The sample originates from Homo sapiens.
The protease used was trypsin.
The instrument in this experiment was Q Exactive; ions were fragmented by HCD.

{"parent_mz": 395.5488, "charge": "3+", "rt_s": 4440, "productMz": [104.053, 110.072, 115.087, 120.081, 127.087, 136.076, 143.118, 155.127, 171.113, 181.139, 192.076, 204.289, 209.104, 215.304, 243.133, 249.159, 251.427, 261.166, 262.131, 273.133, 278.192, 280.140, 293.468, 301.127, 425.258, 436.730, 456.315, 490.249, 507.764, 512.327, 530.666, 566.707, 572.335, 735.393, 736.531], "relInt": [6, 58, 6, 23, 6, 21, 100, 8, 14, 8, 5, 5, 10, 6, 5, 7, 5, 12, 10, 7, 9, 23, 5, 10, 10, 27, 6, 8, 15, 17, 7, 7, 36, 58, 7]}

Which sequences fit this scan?
GLAAHYFFPR(+6.02), 0.99

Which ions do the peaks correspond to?
110.072 -> H immonium, 120.081 -> F immonium, 136.076 -> Y immonium, 143.118 -> a2, 171.113 -> b2, 181.139 -> y1, 209.104 -> int. AH, 261.166 -> y2-NH3, 278.192 -> y2, 280.140 -> int. AAH, 425.258 -> y3, 436.730 -> y6++, 507.764 -> y8++, 572.335 -> y4, 735.393 -> y5

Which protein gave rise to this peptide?
AP-3 complex subunit beta-1 (AP3B1, O00203), residues 881 to 890.

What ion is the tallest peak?
m/z 143.118 is due to a2, that is, the first 2 residues (GL), charge 1+, minus CO.